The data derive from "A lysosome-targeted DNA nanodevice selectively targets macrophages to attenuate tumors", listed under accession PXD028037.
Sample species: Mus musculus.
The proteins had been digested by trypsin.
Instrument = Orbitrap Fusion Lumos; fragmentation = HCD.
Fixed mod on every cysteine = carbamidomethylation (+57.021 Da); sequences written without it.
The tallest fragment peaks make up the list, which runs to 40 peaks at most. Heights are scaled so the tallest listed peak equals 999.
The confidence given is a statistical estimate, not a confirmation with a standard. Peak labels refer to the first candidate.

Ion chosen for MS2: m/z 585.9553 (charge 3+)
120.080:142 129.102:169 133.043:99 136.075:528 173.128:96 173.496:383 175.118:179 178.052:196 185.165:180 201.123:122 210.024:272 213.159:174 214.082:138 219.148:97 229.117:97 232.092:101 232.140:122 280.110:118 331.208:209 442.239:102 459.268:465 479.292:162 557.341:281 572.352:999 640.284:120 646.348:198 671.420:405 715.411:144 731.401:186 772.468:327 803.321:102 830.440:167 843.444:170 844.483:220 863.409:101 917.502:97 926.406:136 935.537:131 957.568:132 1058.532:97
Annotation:
572.352  y5
136.075  immonium Y
459.268  y4
671.420  y6
772.468  y7
331.208  y3
185.165  int(VI-CO)
175.118  y1
213.159  int(VI)
214.082  b3-H2O
935.537  y8
232.140  y2
201.123  int(TV)
442.239  y4-NH3
803.321  b10-H2O
232.092  b3
173.128  int(TV-CO)
Candidate: SSGAGSTSDAYTVIQVGR (confident, 99%)
PTMs: none; Monoisotopic mass: 1754.8435 Da; Intensity explained: 54%; Bond coverage: 9 of 17; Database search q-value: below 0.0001; From protein: Rab11 family-interacting protein 5 (Rab11fip5, Q8R361); Protein positions: 35-52; Species: Mus musculus; Neutral mass: 1754.844 Da; Residues the ladder does not order: S1-G3, A4-A10